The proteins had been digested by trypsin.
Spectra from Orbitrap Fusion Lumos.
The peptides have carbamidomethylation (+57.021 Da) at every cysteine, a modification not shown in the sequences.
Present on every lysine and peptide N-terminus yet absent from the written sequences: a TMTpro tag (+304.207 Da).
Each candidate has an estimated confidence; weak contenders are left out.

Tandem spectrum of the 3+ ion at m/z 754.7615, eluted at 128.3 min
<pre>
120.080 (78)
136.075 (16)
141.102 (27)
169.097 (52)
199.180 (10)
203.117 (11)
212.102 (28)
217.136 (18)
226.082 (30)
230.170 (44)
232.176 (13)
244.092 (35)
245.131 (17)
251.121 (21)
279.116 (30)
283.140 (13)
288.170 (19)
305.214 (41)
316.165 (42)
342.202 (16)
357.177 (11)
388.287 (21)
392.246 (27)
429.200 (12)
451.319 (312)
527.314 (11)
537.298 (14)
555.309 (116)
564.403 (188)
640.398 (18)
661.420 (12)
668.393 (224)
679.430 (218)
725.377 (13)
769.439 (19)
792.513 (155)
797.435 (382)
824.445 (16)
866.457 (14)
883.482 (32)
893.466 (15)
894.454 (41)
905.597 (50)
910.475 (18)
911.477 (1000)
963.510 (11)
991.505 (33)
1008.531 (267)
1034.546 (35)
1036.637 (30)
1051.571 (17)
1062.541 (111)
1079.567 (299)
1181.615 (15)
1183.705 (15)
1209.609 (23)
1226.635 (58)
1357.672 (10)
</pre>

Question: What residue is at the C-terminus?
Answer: Lysine, i.e. K.

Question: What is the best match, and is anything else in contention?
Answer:
  SYLENPAFMLLDLK, confident

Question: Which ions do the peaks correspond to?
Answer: F immonium (120.080), Y immonium (136.075), PA-CO internal (141.102), PA internal (169.097), NP internal (212.102), ML-CO internal (217.136), EN-H2O internal (226.082), EN internal (244.092), ML internal (245.131), FM-CO internal (251.121), FM internal (279.116), NPA internal (283.140), tag ion (305.214), PAF internal (316.165), LLD internal (342.202), LEN internal (357.177), b1 (392.246), y1 (451.319), a2 (527.314), b2-H2O (537.298), b2 (555.309), y2 (564.403), a3 (640.398), y3-H2O (661.420), b3 (668.393), y3 (679.430), a4 (769.439), y4 (792.513), b4 (797.435), a5 (883.482), b5-H2O (893.466), b5-NH3 (894.454), y5 (905.597), b5 (911.477), b6-NH3 (991.505), b6 (1008.531), y6 (1036.637), a7 (1051.571), b7-NH3 (1062.541), b7 (1079.567), y7 (1183.705), b8-NH3 (1209.609), b8 (1226.635), b9 (1357.672)